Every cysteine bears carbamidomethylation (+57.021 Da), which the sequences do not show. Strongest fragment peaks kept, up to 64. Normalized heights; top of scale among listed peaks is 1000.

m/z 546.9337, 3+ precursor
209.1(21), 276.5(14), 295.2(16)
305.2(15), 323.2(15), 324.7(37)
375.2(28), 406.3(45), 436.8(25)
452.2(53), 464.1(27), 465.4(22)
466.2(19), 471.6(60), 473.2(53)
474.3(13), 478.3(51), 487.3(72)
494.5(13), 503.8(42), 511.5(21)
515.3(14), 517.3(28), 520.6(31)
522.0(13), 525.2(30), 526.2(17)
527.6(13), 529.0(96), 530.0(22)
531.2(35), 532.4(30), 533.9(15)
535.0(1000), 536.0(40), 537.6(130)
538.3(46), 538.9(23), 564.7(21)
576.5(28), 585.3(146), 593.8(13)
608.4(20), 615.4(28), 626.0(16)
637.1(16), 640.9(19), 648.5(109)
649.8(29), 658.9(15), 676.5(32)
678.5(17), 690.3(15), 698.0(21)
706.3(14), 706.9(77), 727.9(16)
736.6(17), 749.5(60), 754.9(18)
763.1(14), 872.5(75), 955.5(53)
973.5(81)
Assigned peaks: 209.1 b2-H2O, 375.2 y7++, 406.3 y4, 452.2 b5-H2O, 503.8 y9++, 517.3 y5-H2O, 535.0 y5, 536.0 y5 13C, 585.3 y10++, 615.4 b6-H2O, 648.5 y6, 706.9 y13++, 749.5 y7, 973.5 b9-H2O
Proposed peptide: EPGGEYKETIETGTK
Confidence: firm
Not ruled out: none
Formula: C70H111N17O28
Calculated monoisotopic mass: 1637.7784 Da
Precursor error: +0.5 ppm
Explained intensity: 55%
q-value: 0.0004
Species: Staphylococcus aureus
Stretches of unproven order: E1-P2, G3-E5, K7-E8, T12-K15

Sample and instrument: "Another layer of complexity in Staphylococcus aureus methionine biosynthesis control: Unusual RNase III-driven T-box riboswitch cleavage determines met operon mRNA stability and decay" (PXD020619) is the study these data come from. Organism(s): Staphylococcus aureus subsp. aureus str. Newman. Enzyme: trypsin. Fragmentation was carried out by CID. Fragment masses are of low resolution, good to about 0.5 m/z.